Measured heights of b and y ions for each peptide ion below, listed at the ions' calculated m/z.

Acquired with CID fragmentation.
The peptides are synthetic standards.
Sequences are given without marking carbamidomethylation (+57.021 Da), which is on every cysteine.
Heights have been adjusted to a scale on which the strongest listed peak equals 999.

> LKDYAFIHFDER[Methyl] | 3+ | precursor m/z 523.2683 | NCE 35
189.135 30 y1
217.106 10 y3^2
242.186 60 b2
318.177 120 y2
357.213 30 b3
359.169 80 y5^2
415.711 30 y6^2
433.204 40 y3
489.246 60 y7^2
494.766 110 b8^2
568.300 30 b9^2
580.273 110 y4
606.296 170 y9^2
625.814 70 b10^2
663.809 999 y10^2
690.335 40 b11^2
717.331 110 y5
727.857 90 y11^2
738.382 20 b6
830.416 30 y6
851.466 30 b7

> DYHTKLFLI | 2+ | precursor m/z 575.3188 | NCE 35
245.186 110 y2
279.098 20 b2
379.695 30 b6^2
392.254 20 y3
416.156 200 b3
436.274 729 y7^2
453.229 80 b7^2
505.338 20 y4
509.771 999 b8^2
517.204 90 b4
517.805 440 y8^2
633.433 60 y5
645.299 40 b5
734.481 260 y6
758.383 110 b6
871.540 100 y7
905.452 170 b7
1018.536 110 b8

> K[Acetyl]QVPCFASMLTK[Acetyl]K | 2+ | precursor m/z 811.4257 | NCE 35
299.171 160 b2
317.218 10 y2
398.240 350 b3
418.266 40 y3
531.350 30 y4
612.809 20 y10^2
662.391 90 y5
749.423 60 y6
802.392 70 b6
820.460 30 y7
873.429 30 b7
960.461 10 b8
967.528 20 y8
1091.501 20 b9
1127.559 20 y9
1204.585 30 b10
1224.612 999 y10
1305.633 20 b11
1323.680 170 y11
1475.739 20 b12

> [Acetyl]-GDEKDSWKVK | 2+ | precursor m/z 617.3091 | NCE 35
215.066 50 b2
246.181 260 y2
337.635 60 b6^2
344.109 60 b3
374.276 120 y3
381.711 10 y6^2
445.758 280 y7^2
472.204 50 b4
494.722 50 b8^2
510.280 829 y8^2
544.256 629 b9^2
560.355 180 y4
567.793 150 y9^2
587.231 749 b5
647.388 739 y5
674.263 130 b6
762.414 999 y6
860.342 220 b7
890.509 330 y7
988.437 460 b8
1019.552 30 y8
1087.505 559 b9
1134.579 20 y9

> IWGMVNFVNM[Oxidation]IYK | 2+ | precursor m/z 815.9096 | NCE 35
300.171 120 b2
310.176 100 y2
357.192 190 b3
423.260 70 y3
488.233 70 b4
570.296 90 y4
572.297 20 y9^2
587.301 200 b5
666.328 60 y11^2
684.339 639 y5
701.344 100 b6
759.368 360 y12^2
783.407 609 y6
848.412 100 b7
930.475 440 y7
947.481 130 b8
1044.518 999 y8
1061.524 30 b9
1143.587 569 y9
1208.559 60 b10
1274.627 90 y10
1321.643 120 b11
1331.649 779 y11
1484.707 120 b12

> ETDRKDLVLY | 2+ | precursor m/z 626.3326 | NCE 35
182.081 52 y1
231.098 26 b2
295.165 389 y2
346.124 39 b3
429.719 65 b7^2
453.774 246 y7^2
479.254 130 b8^2
502.226 52 b4
507.318 52 y4
511.287 52 y8^2
535.796 999 b9^2
561.811 221 y9^2
630.321 13 b5
745.348 156 b6
858.432 221 b7
906.541 65 y7
957.500 623 b8
1021.568 26 y8
1070.584 78 b9

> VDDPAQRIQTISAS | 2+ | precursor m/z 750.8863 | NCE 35
264.119 70 y3
330.130 20 b3
377.203 50 y4
478.251 120 y5
498.219 60 b5
512.265 140 b9^2
537.799 10 y10^2
562.788 160 b10^2
586.325 180 y11^2
606.309 160 y6
619.330 999 b11^2
626.278 90 b6
643.839 90 y12^2
662.846 330 b12^2
698.365 639 b13^2
701.352 20 y13^2
719.393 50 y7
782.379 80 b7
875.495 70 y8
895.463 260 b8
1003.553 30 y9
1023.522 490 b9
1124.569 160 b10
1171.643 20 y11
1237.654 669 b11
1324.686 10 b12

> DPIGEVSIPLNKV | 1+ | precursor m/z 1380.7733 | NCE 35
512.235 20 b5
570.361 480 y5
611.304 40 b6
683.445 40 y6
698.336 30 b7
770.477 80 y7
811.420 110 b8
869.545 40 y8
1055.609 110 y10
1168.694 60 y11
1263.694 20 b12
1265.746 999 y12

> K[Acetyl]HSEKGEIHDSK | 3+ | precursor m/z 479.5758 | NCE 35
234.145 220 y2
308.172 90 b2
326.674 20 b5^2
349.172 30 y3
393.193 20 y7^2
395.204 10 b3
419.706 20 b7^2
457.241 40 y8^2
486.231 20 y4
524.246 30 b4
544.778 60 b9^2
565.278 110 y10^2
602.291 999 b10^2
633.807 20 y11^2
645.807 90 b11^2
652.341 30 b5